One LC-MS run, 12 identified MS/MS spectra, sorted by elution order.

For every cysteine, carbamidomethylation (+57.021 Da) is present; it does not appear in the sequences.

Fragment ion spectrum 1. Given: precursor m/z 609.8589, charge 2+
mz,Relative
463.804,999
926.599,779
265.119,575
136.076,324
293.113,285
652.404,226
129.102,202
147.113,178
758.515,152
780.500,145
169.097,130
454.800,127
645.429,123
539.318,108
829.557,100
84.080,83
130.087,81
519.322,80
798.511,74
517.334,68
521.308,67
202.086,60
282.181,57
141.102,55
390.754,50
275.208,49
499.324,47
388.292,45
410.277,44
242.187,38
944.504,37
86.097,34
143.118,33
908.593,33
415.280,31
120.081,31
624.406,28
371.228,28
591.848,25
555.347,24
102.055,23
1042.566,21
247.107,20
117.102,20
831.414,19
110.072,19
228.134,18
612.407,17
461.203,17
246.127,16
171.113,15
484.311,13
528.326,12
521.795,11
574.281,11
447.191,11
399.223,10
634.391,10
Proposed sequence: YEPAIKEIKK, probability 99%
Molecular formula: C57H95N13O16 | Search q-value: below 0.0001
Annotation: 147.113 y1; 275.208 y2; 388.292 y3; 517.334 y4; 645.429 y5; 758.515 y6; 829.557 y7; 415.280 y7^2; 926.599 y8; 463.804 y8^2; 528.326 y9^2; 293.113 b2; 461.203 b4; 574.281 b5; 944.504 b8; 129.102 y1-H2O; 130.087 y1-NH3; 499.324 y4-H2O; 908.593 y8-H2O; 454.800 y8-H2O^2; 519.322 y9-H2O^2; 265.119 a2; 141.102 PA-CO internal; 169.097 PA internal; 242.187 IK internal; 282.181 PAI internal; 371.228 IKE internal; 410.277 PAIK internal; 484.311 IKEI internal; 539.318 PAIKE internal; 652.404 PAIKEI internal; 84.080 Imm-K-NH3; 86.097 Imm-L/I; 102.055 Imm-E; 136.076 Imm-Y

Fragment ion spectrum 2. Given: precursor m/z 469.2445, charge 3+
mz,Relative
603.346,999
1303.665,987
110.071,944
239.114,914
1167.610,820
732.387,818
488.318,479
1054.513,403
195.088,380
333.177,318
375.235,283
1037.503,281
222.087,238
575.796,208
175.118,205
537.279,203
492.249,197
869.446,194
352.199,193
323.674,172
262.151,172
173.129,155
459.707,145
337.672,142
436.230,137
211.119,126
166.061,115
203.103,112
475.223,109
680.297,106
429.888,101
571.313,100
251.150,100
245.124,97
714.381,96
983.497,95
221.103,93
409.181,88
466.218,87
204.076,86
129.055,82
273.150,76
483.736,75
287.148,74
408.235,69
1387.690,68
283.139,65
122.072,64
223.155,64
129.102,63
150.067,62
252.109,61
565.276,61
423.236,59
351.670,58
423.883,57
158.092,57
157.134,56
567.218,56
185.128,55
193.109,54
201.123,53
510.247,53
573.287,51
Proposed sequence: THLANHEDIISR, probability 99%
Molecular formula: C59H96N20O20 | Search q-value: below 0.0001
Annotation: 175.118 y1; 262.151 y2; 375.235 y3; 488.318 y4; 603.346 y5; 732.387 y6; 869.446 y7; 983.497 y8; 492.249 y8^2; 1167.610 y10; 239.114 b2; 352.199 b3; 423.236 b4; 537.279 b5; 337.672 b6^2; 459.707 b8^2; 158.092 y1-NH3; 245.124 y2-NH3; 714.381 y6-H2O; 483.736 y8-NH3^2; 1037.503 y9-NH3; 575.796 y10-NH3^2; 221.103 b2-H2O; 211.119 a2; 157.134 LA-CO internal; 173.129 IS-CO internal; 185.128 LA internal; 201.123 IS internal; 223.155 HL-CO internal; 251.150 HL internal; 252.109 NH internal; 436.230 HLAN internal; 110.071 Imm-H

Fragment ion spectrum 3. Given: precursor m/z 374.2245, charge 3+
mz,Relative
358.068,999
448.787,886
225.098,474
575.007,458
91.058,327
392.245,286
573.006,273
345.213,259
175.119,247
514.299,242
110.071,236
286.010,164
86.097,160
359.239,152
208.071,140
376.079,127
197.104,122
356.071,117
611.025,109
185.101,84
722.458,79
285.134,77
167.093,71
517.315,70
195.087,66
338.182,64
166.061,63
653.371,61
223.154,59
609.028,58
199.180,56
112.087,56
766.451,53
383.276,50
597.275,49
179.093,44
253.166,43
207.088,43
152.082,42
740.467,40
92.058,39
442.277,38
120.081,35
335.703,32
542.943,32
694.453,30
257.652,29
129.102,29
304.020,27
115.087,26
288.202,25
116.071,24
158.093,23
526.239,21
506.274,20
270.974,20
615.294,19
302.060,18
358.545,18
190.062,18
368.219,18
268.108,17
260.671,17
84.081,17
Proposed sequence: SHILRPLER, probability 99%
Molecular formula: C49H85N17O13 | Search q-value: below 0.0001
Annotation: 175.119 y1; 514.299 y4; 257.652 y4^2; 335.703 y5^2; 392.245 y6^2; 448.787 y7^2; 517.315 y8^2; 345.213 y8^3; 225.098 b2; 338.182 b3; 158.093 y1-NH3; 653.371 y5-NH3; 766.451 y6-NH3; 207.088 b2-H2O; 197.104 a2; 368.219 precursor-H2O^3; 383.276 ILR internal; 86.097 Imm-L/I; 110.071 Imm-H; 112.087 Imm-R-NH3

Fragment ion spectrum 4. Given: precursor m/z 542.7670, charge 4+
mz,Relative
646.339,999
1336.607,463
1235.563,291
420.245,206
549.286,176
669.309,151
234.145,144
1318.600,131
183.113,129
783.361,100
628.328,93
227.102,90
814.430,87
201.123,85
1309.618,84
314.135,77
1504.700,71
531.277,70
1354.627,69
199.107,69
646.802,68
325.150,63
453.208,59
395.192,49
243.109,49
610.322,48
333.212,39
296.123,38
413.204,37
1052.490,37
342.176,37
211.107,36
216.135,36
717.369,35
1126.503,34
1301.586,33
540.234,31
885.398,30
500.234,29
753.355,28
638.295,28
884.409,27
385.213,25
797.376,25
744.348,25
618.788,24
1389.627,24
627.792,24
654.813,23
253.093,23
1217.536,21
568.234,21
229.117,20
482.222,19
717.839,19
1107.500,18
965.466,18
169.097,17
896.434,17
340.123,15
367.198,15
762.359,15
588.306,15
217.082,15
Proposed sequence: EVNQSKDLSHDTPAPESVSK, probability 90%
Molecular formula: C90H146N26O36 | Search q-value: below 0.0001
Annotation: 234.145 y2; 333.212 y3; 420.245 y4; 549.286 y5; 646.339 y6; 717.369 y7; 814.430 y8; 627.792 y12^2; 229.117 b2; 1354.627 b12; 216.135 y2-H2O; 531.277 y5-H2O; 628.328 y6-H2O; 211.107 b2-H2O; 325.150 b3-H2O; 453.208 b4-H2O; 540.234 b5-H2O; 783.361 b7-H2O; 896.434 b8-H2O; 1235.563 b11-H2O; 1336.607 b12-H2O; 1504.700 b14-H2O; 201.123 a2; 169.097 PA internal; 199.107 TP internal; 217.082 DT internal; 227.102 PE internal; 243.109 NQ internal; 253.093 HD internal; 296.123 DTP-H2O internal; 314.135 DTP internal; 340.123 SHD internal; 342.176 VNQ internal; 367.198 TPAP internal; 395.192 PAPE internal; 413.204 PESV internal; 482.222 PAPES internal; 500.234 PESVS internal

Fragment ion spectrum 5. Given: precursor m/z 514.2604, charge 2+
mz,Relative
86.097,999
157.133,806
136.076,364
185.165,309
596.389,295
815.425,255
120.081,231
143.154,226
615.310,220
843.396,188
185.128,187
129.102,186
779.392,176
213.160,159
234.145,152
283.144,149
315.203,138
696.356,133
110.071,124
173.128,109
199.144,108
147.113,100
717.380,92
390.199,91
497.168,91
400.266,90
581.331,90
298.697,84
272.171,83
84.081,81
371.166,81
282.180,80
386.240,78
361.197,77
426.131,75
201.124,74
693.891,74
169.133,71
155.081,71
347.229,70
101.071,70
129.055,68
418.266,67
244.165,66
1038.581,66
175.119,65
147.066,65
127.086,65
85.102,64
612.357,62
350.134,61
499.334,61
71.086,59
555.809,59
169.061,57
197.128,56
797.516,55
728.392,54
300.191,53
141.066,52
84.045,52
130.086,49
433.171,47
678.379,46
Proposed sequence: AIM[Oxidation]DYAISK, probability 99%
Molecular formula: C45H74N10O15S | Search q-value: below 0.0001
Annotation: 147.113 y1; 234.145 y2; 347.229 y3; 418.266 y4; 581.331 y5; 696.356 y6; 843.396 y7; 185.128 b2; 129.102 y1-H2O; 130.086 y1-NH3; 201.124 y4-NH3^2; 779.392 y7-CH4SO; 157.133 a2; 350.134 DYA internal; 426.131 M[Oxidation]DY internal; 497.168 M[Oxidation]DYA internal; 84.081 Imm-K-NH3; 86.097 Imm-L/I; 136.076 Imm-Y
Apparently also in the isolation window: VLSIGGDAPAK/2 at m/z 514.29, with 213.160 b2; 300.191 b3; 315.203 y3; 386.240 y4; 615.310 y7; 728.392 y8; 815.425 y9

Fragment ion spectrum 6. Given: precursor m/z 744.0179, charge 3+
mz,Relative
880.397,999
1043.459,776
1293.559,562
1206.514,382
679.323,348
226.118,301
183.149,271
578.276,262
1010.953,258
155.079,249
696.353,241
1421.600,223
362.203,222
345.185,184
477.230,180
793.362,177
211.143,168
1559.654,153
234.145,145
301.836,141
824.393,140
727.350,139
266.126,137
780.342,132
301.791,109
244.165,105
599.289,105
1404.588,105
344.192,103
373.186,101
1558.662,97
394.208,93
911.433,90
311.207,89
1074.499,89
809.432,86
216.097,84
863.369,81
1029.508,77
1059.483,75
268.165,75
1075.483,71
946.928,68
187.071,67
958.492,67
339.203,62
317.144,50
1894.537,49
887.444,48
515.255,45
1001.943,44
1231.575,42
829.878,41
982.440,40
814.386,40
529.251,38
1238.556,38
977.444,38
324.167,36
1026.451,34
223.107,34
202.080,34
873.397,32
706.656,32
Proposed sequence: LPGAFSVHQSYYSNTTDQSK, probability 99%
Molecular formula: C98H144N26O34 | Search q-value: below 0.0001
Annotation: 234.145 y2; 362.203 y3; 477.230 y4; 578.276 y5; 679.323 y6; 793.362 y7; 880.397 y8; 1043.459 y9; 1206.514 y10; 1293.559 y11; 1421.600 y12; 1558.662 y13; 211.143 b2; 268.165 b3; 339.203 b4; 809.432 b8; 344.192 y3-H2O; 863.369 y8-NH3; 1026.451 y9-NH3; 1404.588 y12-NH3; 1001.943 y18-NH3^2; 183.149 a2; 311.207 a4; 155.079 PG internal; 202.080 SN internal; 216.097 QS internal; 226.118 PGA internal; 266.126 HQ internal; 317.144 NTT internal; 324.167 SVH internal; 373.186 PGAF internal; 1559.654 y13 M+1

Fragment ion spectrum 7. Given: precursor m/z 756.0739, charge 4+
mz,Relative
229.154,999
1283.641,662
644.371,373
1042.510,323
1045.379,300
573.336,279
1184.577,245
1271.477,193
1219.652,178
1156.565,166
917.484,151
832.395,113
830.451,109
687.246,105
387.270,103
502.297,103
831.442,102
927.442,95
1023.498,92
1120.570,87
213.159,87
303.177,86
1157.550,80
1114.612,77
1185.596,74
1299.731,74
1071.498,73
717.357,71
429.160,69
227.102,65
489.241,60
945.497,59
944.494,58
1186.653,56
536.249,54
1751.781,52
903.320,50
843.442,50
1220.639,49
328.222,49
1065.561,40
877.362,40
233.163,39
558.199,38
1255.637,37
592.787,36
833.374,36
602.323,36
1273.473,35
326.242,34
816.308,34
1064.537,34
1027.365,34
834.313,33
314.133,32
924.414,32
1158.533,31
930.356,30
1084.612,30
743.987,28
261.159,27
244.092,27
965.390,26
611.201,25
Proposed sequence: AAEYHDENDPEPTDDEEFSWAADLVR, probability 90%
Molecular formula: C130H181N33O51 | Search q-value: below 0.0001
Annotation: 387.270 y3; 502.297 y4; 573.336 y5; 644.371 y6; 830.451 y7; 917.484 y8; 1064.537 y9; 816.308 b7; 930.356 b8; 1045.379 b9; 1271.477 b11; 1027.365 b9-H2O; 314.133 PTD internal; 429.160 PTDD internal; 558.199 PTDDE internal; 687.246 PTDDEE internal

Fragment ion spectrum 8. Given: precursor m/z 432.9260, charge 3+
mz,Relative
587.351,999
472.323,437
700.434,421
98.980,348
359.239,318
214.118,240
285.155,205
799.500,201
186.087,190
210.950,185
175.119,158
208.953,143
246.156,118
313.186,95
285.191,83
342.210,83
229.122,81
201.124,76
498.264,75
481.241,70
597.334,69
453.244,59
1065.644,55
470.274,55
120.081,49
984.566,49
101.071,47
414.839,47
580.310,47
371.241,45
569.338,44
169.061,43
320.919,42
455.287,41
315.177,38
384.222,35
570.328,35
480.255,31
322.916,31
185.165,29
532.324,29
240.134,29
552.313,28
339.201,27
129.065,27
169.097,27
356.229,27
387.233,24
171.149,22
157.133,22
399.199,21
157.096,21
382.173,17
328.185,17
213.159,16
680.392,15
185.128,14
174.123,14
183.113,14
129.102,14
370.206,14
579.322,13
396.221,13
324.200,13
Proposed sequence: GGVVGQVLDILAR, probability 99%
Molecular formula: C57H101N17O17 | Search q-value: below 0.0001
Annotation: 175.119 y1; 246.156 y2; 359.239 y3; 472.323 y4; 587.351 y5; 700.434 y6; 799.500 y7; 214.118 b3; 313.186 b4; 370.206 b5; 498.264 b6; 597.334 b7; 342.210 y3-NH3; 569.338 y5-H2O; 570.328 y5-NH3; 1065.644 y10-H2O; 480.255 b6-H2O; 481.241 b6-NH3; 579.322 b7-H2O; 580.310 b7-NH3; 285.191 a4; 470.274 a6; 129.102 GV-CO internal; 157.096 GV internal; 157.133 LA-CO internal; 185.128 LA internal; 185.165 VL-CO internal; 186.087 GQ internal; 213.159 VL internal; 285.155 VGQ internal; 328.185 VLD internal; 384.222 VVGQ internal; 455.287 LDIL internal; 101.071 Imm-Q

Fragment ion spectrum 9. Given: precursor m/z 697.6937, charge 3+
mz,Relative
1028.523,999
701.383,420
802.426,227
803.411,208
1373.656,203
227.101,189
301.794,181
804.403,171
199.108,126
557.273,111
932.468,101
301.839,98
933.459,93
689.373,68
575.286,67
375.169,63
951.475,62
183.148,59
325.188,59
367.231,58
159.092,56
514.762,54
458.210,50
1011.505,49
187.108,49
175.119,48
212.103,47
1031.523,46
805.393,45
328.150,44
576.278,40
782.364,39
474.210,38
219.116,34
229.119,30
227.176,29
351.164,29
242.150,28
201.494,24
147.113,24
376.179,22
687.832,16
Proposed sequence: M[Oxidation]VQTVIDFLPETPNLETK, probability 90%
Molecular formula: C93H151N21O31S | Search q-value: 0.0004
Annotation: 147.113 y1; 701.383 y6; 802.426 y7; 1028.523 y9; 514.762 y9^2; 375.169 b3; 575.286 b5; 1011.505 y9-NH3; 458.210 b4-H2O; 557.273 b5-H2O; 932.468 b8-H2O; 1373.656 b12-NH3; 219.116 a2; 199.108 TP internal; 212.103 PN internal; 227.101 PE internal; 229.119 ID internal; 325.188 PNL internal; 328.150 PET internal

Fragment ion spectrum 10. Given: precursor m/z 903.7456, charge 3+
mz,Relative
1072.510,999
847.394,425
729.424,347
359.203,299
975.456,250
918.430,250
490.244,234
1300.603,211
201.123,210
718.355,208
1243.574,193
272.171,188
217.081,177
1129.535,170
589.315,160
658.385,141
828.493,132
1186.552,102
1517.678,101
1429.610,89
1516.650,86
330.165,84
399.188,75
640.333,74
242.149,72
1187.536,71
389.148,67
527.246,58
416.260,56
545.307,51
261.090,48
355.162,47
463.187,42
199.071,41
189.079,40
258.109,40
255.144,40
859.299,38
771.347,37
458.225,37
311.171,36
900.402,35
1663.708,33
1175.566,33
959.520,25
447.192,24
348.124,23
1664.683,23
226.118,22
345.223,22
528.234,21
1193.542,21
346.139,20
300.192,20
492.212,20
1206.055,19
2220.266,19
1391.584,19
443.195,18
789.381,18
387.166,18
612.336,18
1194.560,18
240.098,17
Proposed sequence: SELQSIMEQFSEGGGGPGAEEVMSPR, probability 99%
Molecular formula: C112H177N31O43S2 | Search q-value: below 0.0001
Annotation: 272.171 y2; 359.203 y3; 490.244 y4; 589.315 y5; 718.355 y6; 847.394 y7; 975.456 y9; 1072.510 y10; 1129.535 y11; 1186.552 y12; 1243.574 y13; 1300.603 y14; 1429.610 y15; 1516.650 y16; 1663.708 y17; 217.081 b2; 330.165 b3; 458.225 b4; 789.381 b7; 918.430 b8; 1193.542 b10; 255.144 y2-NH3; 199.071 b2-H2O; 527.246 b5-H2O; 528.234 b5-NH3; 640.333 b6-H2O; 900.402 b8-H2O; 226.118 PGA internal; 240.098 EQ-H2O internal; 242.149 LQ internal; 258.109 EQ internal; 261.090 ME internal; 355.162 PGAE internal; 389.148 MEQ internal; 447.192 EVMS internal; 492.212 EQFS internal
Apparently also in the isolation window: SIVTM[Oxidation]DVKPWDDETDMVALEAAVR/3 at m/z 903.10, with 201.123 b2; 300.192 b3; 345.223 y3; 416.260 y4; 545.307 y5; 658.385 y6; 729.424 y7; 828.493 y8

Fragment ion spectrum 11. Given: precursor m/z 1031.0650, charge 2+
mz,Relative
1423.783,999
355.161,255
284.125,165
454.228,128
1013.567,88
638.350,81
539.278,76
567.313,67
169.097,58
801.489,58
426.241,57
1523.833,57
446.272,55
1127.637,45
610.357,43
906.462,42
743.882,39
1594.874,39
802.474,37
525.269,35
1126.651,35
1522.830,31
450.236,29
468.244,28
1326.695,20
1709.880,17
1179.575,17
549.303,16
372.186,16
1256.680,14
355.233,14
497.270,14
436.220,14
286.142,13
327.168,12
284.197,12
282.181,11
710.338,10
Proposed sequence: LAPADAVPAELPDLLEGITR, probability 90%
Molecular formula: C92H153N23O30 | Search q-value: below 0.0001
Annotation: 446.272 y4; 801.489 y7; 1013.567 y9; 1126.651 y10; 1423.783 y13; 1522.830 y14; 282.181 b3; 468.244 b5; 539.278 b6; 638.350 b7; 450.236 b5-H2O; 610.357 a7; 169.097 AP internal; 284.125 PAD internal; 286.142 DAV internal; 355.161 APAD internal; 454.228 PADAV internal; 1523.833 y14 M+1

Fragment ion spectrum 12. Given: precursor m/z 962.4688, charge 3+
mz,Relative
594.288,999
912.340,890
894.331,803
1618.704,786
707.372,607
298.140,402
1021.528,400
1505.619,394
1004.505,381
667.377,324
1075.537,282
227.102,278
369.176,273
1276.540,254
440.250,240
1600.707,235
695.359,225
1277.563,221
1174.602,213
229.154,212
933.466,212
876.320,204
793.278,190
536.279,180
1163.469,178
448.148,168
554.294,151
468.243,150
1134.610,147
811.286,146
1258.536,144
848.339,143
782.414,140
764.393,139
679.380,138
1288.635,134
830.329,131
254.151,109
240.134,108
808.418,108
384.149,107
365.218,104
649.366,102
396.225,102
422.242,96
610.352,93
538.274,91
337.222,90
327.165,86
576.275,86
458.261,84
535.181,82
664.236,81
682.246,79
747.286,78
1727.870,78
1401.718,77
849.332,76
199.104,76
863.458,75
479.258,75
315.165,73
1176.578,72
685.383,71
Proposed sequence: GGM[Oxidation]GESFETPPGIGGDLPEAAVGGLSVGTLP, probability 90%
Molecular formula: C125H197N31O45S | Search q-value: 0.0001
Annotation: 229.154 y2; 448.148 b5; 535.181 b6; 682.246 b7; 811.286 b8; 912.340 b9; 1163.469 b12; 1276.540 b13; 1505.619 b16; 1618.704 b17; 384.149 b5-CH4SO; 664.236 b7-H2O; 793.278 b8-H2O; 848.339 b9-CH4SO; 894.331 b9-H2O; 1258.536 b13-H2O; 1600.707 b17-H2O; 298.140 PEA internal; 315.165 GGLS internal; 365.218 PPGI internal; 369.176 PEAA internal; 422.242 PPGIG internal; 468.243 PEAAV internal; 479.258 PPGIGG internal

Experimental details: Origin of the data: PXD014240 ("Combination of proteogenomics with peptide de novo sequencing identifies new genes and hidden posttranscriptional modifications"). The sample analysed here came from Sordaria macrospora. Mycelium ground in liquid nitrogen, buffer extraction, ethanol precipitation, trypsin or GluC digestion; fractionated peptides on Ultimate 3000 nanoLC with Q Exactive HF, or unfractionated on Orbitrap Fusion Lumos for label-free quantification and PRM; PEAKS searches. Digestion enzyme: trypsin.